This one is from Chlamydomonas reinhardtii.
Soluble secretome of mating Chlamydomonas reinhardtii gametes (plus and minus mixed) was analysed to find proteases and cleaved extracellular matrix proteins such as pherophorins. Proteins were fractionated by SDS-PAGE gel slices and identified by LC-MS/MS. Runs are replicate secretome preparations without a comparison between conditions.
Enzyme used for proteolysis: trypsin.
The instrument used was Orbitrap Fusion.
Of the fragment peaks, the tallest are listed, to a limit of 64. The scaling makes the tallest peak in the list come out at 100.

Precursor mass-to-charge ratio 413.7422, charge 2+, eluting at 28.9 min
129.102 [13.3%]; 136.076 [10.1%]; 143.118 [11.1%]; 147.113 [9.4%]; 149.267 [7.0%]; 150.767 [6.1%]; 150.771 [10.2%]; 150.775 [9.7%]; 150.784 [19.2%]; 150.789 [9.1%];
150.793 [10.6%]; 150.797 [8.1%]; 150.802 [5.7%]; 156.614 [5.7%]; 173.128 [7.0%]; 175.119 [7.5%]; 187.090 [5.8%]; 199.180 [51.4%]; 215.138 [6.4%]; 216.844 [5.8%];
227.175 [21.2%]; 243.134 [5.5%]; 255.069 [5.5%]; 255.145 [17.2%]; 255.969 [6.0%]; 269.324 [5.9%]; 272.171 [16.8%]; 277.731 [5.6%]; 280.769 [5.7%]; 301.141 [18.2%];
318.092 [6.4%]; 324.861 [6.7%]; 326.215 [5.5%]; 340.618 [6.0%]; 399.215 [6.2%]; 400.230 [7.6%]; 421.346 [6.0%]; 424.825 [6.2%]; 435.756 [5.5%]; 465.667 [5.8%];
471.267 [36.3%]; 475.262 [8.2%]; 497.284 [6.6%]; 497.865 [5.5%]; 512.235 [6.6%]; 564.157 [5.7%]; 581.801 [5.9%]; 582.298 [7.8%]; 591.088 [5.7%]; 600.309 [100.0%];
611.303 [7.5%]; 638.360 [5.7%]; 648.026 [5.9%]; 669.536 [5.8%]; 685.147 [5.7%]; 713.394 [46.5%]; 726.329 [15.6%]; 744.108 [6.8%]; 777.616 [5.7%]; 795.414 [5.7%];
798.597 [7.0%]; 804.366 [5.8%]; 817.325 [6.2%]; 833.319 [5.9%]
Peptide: ILEAQPR, probability 0.99
Mass error: -1.2 ppm
Backbone bonds with an ion: 6 of 6
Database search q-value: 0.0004
Order not shown by the fragments: none
Peak labels: 175.119: y1, 199.180: a2, 215.138: int. LE-28, 227.175: b2, 243.134: int. LE, 255.145: y2-17, 272.171: y2, 400.230: y3, 471.267: y4, 582.298: y5-18, 600.309: y5, 713.394: y6